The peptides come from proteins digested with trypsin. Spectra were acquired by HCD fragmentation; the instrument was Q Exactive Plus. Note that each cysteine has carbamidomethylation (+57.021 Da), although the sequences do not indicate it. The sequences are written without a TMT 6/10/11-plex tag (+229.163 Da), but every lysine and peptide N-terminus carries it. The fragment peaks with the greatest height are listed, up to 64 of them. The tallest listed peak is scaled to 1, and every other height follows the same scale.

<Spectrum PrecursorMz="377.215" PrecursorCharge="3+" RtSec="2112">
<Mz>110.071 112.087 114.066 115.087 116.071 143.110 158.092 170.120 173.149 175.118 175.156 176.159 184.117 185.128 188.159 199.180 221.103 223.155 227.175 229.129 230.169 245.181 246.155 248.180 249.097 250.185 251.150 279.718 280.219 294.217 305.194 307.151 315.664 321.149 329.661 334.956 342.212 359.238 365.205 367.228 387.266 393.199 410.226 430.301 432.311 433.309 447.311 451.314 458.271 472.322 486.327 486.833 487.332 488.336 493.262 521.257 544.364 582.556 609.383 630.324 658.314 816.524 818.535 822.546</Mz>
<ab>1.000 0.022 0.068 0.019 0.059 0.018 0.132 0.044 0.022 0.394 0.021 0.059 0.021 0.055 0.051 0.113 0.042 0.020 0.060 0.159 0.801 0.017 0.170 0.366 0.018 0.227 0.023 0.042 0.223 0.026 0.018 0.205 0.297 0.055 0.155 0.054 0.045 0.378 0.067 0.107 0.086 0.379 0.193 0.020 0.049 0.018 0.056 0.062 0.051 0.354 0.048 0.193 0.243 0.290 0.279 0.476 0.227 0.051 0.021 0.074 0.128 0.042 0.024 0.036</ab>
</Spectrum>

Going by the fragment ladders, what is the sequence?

Neutral mass 1128.623 Da (precursor m/z 377.215, 3+).

Here is the y series, read from the C-terminus and starting from water plus a proton (19.018):
y1 175.118: +156.100 = R
y2 246.155: +71.037 = A
y3 359.238: +113.083 = L/I
y4 472.322: +113.084 = L/I
y5 609.383: +137.061 = H
MH+ exceeds the last y ion by 520.25, corresponding to tentatively C(+57.02) + M, after taking off the terminal +229.16, order unknown

b ions read from the N-terminal end; the starting point is a proton (1.007):
b1 393.199: +392.192 = M(+31.99) with the terminal +229.16
b2 521.257: +128.058 = Q
b3 658.314: +137.057 = H

The matching peptide is M[+31.9898]QHLIAR; 1128.628 Da is its calculated mass. The steps do not tell L from I, so the letters chosen there are not shown by the ladders.

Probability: 90%
Annotation: y1 175.118, y2 246.155, y3 359.238, y4 472.322, y5 609.383, y5(2+) 305.194, b1 393.199, b2 521.257, b3 658.314, b3(2+) 329.661, y1-NH3 158.092, y2-NH3 229.129, y3-NH3 342.212, b3-NH3(2+) 321.149, a1 365.205, a2 493.262, a3 630.324, internal-IA 185.128, internal-LI-CO 199.180, internal-HL-CO 223.155, internal-LI 227.175, internal-HL 251.150, imm. H 110.071, imm. R-NH3 112.087, tag ion 230.169